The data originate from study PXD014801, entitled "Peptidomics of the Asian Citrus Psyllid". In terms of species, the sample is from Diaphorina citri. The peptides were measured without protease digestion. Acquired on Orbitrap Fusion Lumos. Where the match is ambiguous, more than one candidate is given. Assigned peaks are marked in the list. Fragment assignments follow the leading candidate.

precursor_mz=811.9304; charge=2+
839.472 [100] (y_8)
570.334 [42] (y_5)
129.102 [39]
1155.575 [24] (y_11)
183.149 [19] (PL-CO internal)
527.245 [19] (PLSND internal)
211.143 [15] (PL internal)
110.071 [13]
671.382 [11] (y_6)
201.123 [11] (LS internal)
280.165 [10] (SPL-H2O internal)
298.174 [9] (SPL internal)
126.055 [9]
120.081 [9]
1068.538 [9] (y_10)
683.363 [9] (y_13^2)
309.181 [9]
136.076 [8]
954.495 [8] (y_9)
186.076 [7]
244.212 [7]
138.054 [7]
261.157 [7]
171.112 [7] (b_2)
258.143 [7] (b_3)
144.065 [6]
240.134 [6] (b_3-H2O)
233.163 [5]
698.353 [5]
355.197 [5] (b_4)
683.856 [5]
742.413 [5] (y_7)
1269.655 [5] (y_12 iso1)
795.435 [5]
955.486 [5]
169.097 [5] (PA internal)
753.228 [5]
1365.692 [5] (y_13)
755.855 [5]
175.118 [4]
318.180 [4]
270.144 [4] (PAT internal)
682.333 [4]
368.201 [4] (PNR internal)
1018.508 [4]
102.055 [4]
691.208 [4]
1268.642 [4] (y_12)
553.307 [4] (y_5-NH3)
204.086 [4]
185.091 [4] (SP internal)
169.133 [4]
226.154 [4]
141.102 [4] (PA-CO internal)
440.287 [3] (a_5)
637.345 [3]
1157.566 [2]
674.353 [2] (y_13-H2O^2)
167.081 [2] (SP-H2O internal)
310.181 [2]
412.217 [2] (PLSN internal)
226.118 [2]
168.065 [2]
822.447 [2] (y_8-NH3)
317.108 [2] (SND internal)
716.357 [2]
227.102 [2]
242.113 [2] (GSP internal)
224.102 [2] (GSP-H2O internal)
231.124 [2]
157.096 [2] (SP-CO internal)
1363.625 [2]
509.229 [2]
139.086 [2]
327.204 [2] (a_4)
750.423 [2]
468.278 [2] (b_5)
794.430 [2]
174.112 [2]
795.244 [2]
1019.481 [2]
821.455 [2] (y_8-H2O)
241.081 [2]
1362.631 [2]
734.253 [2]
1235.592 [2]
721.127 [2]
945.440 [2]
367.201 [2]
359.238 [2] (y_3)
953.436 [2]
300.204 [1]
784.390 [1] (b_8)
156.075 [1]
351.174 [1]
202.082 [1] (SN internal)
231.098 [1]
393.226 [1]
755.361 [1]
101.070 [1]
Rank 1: LGSPLSNDPATPNRLA, probability 99%
Elemental formula: C69H115N21O24 | Calculated mass: 1621.8424 Da | Error: +2.4 ppm | Intensity explained: 61% | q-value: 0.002 | Protein match: Uncharacterized protein LOC108251961 (LOC108251961, A0A1S4E794) | Location: 11-26 | Species: Diaphorina citri | Residues the ladder does not order: L1-G2, P12-N13, R14-A16